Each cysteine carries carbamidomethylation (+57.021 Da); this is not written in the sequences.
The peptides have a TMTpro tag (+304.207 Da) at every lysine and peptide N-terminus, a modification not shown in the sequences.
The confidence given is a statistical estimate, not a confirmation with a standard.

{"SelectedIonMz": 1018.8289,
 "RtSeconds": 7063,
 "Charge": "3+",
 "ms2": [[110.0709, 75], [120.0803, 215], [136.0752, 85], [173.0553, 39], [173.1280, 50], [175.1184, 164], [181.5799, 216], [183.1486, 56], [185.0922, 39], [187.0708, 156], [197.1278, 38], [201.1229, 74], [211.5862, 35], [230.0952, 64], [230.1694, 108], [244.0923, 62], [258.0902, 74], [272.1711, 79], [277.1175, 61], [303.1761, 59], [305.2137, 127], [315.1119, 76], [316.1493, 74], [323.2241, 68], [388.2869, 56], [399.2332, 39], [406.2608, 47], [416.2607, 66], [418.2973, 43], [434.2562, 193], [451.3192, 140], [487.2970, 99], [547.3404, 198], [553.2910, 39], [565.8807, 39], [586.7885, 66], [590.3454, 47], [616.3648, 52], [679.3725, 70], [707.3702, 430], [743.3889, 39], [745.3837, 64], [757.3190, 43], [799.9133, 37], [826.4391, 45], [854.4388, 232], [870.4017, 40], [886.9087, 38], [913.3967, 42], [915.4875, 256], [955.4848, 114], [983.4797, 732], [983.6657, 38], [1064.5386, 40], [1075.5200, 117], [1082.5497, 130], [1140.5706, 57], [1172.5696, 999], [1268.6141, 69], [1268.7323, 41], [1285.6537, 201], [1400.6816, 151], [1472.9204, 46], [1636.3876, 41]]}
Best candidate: ELCFEVGEGESLDLPCGLEEAIQR (confidence 99%)
Chemical formula: C124[13C]7H209N31[15N]2O46S2
Error: +0.1 ppm
Explained intensity: 77%
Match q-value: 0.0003
Protein match: Peptidyl-prolyl cis-trans isomerase FKBP4 (Fkbp4, P30416)
Protein positions: 187-210
Organism: Mus musculus
Measured neutral mass: 3053.465 Da
Peak labels:
mz,ion
120.0803,immonium F
173.1280,internal SL-CO
175.1184,y1
187.0708,internal GE
201.1229,internal SL
230.0952,internal PC-CO
244.0923,internal GEG
258.0902,internal PC
277.1175,internal FE
303.1761,y2
305.2137,cleaved tag
315.1119,internal PCG
316.1493,internal SLD
399.2332,y3-NH3
406.2608,a1
416.2607,y3
434.2562,b1
487.2970,y4
547.3404,b2
586.7885,y10(2+)
679.3725,a3
707.3702,b3
745.3837,y6
826.4391,a4
854.4388,b4
915.4875,y8
955.4848,a5
983.4797,b5
1064.5386,b6-H2O
1075.5200,y9
1082.5497,b6
1172.5696,y10
1268.6141,b8
1285.6537,y11
1400.6816,y12

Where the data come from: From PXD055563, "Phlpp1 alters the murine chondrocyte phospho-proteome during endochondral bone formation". The biological material was derived from Mus musculus. Sample details: material: chondrocytes; extract: total protein (unenriched); fraction: 03. Protein cleavage by trypsin. Data were collected on Orbitrap Fusion Lumos.